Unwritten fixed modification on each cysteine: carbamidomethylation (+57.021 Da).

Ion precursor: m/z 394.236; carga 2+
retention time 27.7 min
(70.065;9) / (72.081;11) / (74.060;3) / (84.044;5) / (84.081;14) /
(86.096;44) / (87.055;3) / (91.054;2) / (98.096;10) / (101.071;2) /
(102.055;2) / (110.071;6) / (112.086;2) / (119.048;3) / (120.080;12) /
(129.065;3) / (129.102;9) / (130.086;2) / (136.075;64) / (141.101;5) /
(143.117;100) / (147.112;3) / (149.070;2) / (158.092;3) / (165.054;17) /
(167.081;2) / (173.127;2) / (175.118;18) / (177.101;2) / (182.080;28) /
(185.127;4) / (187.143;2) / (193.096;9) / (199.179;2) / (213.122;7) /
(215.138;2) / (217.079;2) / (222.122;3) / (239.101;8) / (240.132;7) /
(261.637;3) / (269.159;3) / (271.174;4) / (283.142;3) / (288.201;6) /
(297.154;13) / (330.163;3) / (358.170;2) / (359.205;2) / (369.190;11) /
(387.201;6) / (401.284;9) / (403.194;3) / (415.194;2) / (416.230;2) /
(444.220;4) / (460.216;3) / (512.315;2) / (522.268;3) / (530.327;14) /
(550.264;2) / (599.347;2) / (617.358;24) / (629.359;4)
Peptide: AVSELLR (moderate, 80%) or GSIEILR (very low, 15%)
Different peptides fit this precursor.
Precursor neutral mass: 786.457 Da
Peak labels, taking the likeliest candidate:
| m/z | ion |
|---|---|
| 72.08 | V immonium |
| 84.04 | E-H2O immonium |
| 86.10 | L/I immonium |
| 102.06 | E immonium |
| 112.09 | R-NH3 immonium |
| 143.12 | a2 |
| 158.09 | y1-NH3 |
| 175.12 | y1 |
| 217.08 | internal SE |
| 240.13 | b3-H2O |
| 271.17 | y2-NH3 |
| 288.20 | y2 |
| 330.16 | internal SEL |
| 401.28 | y3 |
| 512.32 | y4-H2O |
| 530.33 | y4 |
| 599.35 | y5-H2O |
| 617.36 | y5 |

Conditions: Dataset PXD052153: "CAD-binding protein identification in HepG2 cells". Taxon: Homo sapiens. Conditions of this sample: strain: HepG2; material: cell lysate; genotype: stable expression of FLAG-tagged CAD; treatment: pull-down with bait FLAG-CAD; extract: anti-FLAG M2 affinity purification, on-bead tryptic digest. The protease used was trypsin. How were the spectra acquired? On Q Exactive, using HCD.